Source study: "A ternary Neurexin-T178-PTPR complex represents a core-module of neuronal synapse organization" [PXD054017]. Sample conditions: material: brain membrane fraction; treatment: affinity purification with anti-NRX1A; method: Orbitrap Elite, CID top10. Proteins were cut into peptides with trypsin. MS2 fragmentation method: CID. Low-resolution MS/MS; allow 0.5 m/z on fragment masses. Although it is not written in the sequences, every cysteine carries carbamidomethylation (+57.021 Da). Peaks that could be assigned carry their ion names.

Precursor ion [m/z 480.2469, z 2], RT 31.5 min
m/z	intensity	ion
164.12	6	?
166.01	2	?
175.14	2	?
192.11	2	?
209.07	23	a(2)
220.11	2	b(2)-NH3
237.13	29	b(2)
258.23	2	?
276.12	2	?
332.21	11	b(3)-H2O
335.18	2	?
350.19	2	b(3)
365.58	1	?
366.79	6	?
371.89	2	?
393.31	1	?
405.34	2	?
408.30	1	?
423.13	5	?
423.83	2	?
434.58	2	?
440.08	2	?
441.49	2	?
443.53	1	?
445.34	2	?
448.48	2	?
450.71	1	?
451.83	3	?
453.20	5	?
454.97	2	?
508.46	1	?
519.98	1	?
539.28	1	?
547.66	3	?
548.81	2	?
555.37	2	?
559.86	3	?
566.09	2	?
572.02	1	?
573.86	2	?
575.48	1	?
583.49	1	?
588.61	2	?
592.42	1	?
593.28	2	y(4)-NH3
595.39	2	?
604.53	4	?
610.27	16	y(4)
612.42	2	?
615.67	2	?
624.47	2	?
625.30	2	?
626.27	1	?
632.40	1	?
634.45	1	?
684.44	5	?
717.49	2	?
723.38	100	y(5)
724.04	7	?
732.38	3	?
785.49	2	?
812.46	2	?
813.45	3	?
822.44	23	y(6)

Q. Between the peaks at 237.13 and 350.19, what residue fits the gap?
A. For a gap of 113.06, the match is leucine or isoleucine (L/I), with residue mass 113.08.

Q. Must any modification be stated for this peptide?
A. No modifications to list.

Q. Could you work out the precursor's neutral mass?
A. With 1.00728 as the proton mass, (m/z − 1.00728) × 2 = 958.479 Da.

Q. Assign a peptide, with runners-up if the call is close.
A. HVLQFCR
Probability: 98%

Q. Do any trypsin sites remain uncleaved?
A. Missed cleavages: none.

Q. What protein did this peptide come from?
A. Apical junction component 1 homolog (Ajm1, A2AJA9, Mus musculus), residues 721 to 727; number of other genes with the same peptide: 1.